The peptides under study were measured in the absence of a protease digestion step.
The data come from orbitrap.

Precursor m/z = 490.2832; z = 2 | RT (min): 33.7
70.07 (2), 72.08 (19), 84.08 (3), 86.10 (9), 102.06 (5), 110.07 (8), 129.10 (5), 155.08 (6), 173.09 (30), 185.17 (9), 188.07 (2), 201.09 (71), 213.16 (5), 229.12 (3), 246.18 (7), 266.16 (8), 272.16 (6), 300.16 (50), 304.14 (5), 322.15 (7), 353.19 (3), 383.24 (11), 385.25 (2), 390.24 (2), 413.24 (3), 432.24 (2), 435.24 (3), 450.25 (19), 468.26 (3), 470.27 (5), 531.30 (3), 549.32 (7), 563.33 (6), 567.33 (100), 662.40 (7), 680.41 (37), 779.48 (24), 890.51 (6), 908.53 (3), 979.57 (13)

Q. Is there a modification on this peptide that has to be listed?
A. No, nothing to report.

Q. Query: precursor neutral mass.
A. 978.552 Da, calculated as (m/z − 1.00728) × 2.

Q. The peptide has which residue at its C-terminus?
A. Valine [V].

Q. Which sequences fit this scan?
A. AEVLPSHKV (confidence 99%)

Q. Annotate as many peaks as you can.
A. 567.33 y5, 201.09 b2, 300.16 b3, 680.41 y6, 173.09 a2, 779.48 y7, 450.25 internal PSHK, 72.08 imm(V), 383.24 y3, 185.17 internal VL-CO, 86.10 imm(L/I), 266.16 internal HK, 110.07 imm(H), 322.15 internal PSH, 549.32 y5-H2O, 662.40 y6-H2O, 246.18 y2, 890.51 y8-H2O, 272.16 a3, 304.14 internal PSH-H2O, 102.06 imm(E), 213.16 internal VL, 470.27 y4, 435.24 internal LPSH, 353.19 internal SHK, 84.08 imm(K-NH3), 908.53 y8, 413.24 b4, 229.12 internal EV, 70.07 imm(P), 385.25 a4, 390.24 y7²⁺

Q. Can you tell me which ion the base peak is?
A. That peak, m/z 567.33, is y5: the last 5 residues (PSHKV), charge 1+.